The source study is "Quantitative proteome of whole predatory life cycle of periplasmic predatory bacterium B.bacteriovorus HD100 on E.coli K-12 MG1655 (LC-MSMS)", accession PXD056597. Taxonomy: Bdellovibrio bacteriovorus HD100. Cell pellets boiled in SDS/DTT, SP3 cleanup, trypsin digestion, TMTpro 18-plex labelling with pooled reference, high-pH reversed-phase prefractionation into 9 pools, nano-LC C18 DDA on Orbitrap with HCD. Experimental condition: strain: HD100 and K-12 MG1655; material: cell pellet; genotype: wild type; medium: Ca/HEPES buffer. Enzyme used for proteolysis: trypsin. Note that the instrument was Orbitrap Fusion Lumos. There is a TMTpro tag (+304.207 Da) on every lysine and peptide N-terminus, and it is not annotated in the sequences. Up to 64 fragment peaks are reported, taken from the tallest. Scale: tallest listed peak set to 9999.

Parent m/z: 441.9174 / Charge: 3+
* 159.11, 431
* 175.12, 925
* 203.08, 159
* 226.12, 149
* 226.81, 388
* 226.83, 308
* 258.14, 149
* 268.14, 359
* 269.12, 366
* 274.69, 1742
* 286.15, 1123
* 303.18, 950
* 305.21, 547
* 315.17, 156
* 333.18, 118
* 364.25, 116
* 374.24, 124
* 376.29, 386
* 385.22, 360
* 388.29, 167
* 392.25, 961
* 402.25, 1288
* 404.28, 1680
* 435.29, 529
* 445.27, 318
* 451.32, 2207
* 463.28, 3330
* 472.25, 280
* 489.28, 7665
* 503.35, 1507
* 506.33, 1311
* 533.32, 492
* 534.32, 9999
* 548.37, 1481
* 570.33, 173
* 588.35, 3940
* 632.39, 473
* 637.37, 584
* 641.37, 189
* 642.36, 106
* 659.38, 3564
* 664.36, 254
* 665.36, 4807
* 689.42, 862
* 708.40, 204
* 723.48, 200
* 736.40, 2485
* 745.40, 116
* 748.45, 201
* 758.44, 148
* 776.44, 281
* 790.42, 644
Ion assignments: 175.12 [y1 +R]; 303.18 [y2 +Q]; 402.25 [y3 +V]; 489.28 [y4 +S]; 588.35 [y5 +V]; 659.38 [y6 +A]; 790.42 [y7 +M]; 392.25 [b1 +S]; 463.28 [b2 +A]; 534.32 [b3 +A]; 665.36 [b4 +M]; 736.40 [b5 +A]; 286.15 [y2-NH3]; 385.22 [y3-NH3]; 472.25 [y4-NH3]; 570.33 [y5-H2O]; 641.37 [y6-H2O]; 642.36 [y6-NH3]; 445.27 [b2-H2O]; 364.25 [a1]; 435.29 [a2]; 506.33 [a3]; 637.37 [a4]; 708.40 [a5]; 203.08 [internal AM]; 258.14 [internal AVS]; 315.17 [internal SVQ]; 305.21 [cleaved tag]
Leading candidate: SAAMAVSVQR
Match confidence: secure
Competing matches: none
Modifications: only the fixed ones
Mass error: +0.2 ppm
Matched intensity: 76%
Cleavages seen: 9 of 9
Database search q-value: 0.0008
Species: Bdellovibrio bacteriovorus